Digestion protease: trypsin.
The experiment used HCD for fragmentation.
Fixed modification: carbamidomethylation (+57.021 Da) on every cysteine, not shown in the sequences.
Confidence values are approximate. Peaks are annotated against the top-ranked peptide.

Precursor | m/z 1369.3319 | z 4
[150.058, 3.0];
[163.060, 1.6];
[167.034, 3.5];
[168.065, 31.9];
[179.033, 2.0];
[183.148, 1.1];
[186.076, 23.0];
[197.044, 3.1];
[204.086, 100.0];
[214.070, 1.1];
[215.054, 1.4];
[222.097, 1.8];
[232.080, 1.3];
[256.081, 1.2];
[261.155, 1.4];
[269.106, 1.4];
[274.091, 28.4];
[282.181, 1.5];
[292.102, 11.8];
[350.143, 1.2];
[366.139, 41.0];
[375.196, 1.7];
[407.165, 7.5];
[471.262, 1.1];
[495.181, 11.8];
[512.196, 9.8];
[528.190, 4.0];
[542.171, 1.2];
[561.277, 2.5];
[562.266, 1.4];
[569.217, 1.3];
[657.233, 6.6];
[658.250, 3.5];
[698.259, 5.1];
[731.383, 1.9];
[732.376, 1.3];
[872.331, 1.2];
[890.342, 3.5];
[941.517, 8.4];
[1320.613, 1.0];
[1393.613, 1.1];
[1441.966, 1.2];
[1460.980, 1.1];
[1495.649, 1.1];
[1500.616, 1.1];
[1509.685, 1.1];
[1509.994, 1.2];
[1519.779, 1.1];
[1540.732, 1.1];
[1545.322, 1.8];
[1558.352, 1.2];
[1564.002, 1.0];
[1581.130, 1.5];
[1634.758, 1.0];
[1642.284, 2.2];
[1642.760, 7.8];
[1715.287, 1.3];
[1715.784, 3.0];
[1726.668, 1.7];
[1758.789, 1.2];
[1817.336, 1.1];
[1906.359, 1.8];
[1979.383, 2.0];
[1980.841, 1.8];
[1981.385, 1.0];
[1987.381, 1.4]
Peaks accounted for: oxonium HexNAc 204.086, oxonium HexHexNAc 366.139, oxonium HexNAc-2H2O 168.065, oxonium NeuAc-H2O 274.091, oxonium HexNAc-H2O 186.076, oxonium NeuAc 292.102, oxonium HexHexNAcFuc 512.196, y9 941.517, oxonium HexHexNAcNeuAc 657.233, oxonium Hex2HexNAc 528.190, b7 890.342, Y1+Fuc++ isotope 1715.784, y5 561.277, y7 731.383, y4 375.196, PIA internal 282.181, b2 269.106, y3 261.155, Y1+Fuc++ 1715.287, b7-H2O 872.331, y9++ 471.262, Y0++ 1540.732
Match: MHYDQSQPPYYN[+2391.8569]VTAMNVPIAVWNGGK via the M+2 peak [high, 90%]
Mods: an N-glycan of composition HexNAc5Hex4Fuc1NeuAc2 on N12
Theoretical neutral mass: 5471.2890 Da
Bonds covered: 7 of 26
Observed mass: 5473.298 Da (M+2 peak)